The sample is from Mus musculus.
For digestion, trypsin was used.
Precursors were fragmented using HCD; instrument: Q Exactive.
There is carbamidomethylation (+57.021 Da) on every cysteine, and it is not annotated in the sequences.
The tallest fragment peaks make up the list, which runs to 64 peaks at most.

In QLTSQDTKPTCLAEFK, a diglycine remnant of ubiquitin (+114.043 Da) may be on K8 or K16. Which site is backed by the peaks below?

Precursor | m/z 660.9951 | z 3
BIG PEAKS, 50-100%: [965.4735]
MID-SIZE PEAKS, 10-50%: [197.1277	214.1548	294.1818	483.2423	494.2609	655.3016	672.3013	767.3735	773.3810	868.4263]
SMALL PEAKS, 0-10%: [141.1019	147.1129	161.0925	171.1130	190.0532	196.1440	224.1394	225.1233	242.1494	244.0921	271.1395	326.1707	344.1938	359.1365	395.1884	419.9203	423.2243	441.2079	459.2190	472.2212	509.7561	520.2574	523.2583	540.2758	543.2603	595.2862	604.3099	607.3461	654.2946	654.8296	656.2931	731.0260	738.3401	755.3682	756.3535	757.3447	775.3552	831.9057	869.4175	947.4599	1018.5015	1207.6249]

Fits K8, not K16: y8++ at 483.2423, y7+ at 868.4263 and y8+ at 965.4735. The peptide is QLTSQDTK(+114.04)PTCLAEFK; the site is K8.

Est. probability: 99%
Fragment annotation: 147.1129 (y1+) | 214.1548 (a2+) | 224.1394 (b2-H2O+) | 225.1233 (b2-NH3+) | 242.1494 (b2+) | 244.0921 (internal QD) | 294.1818 (y2+) | 326.1707 (b3-NH3+) | 344.1938 (internal TK(+114.04)) | 359.1365 (internal PTC) | 423.2243 (y3+) | 441.2079 (internal DTK(+114.04)-H2O) | 459.2190 (internal DTK(+114.04)) | 472.2212 (internal PTCL) | 483.2423 (y8++) | 494.2609 (y4+) | 540.2758 (b5-H2O+) | 543.2603 (internal PTCLA) | 604.3099 (y9++) | 607.3461 (y5+) | 654.8296 (y10++) | 655.3016 (b6-H2O+) | 656.2931 (b6-NH3+) | 672.3013 (internal PTCLAE) | 756.3535 (b7-H2O+) | 757.3447 (b7-NH3+) | 767.3735 (y6+) | 868.4263 (y7+) | 947.4599 (y8-H2O+) | 965.4735 (y8+) | 1207.6249 (y9+)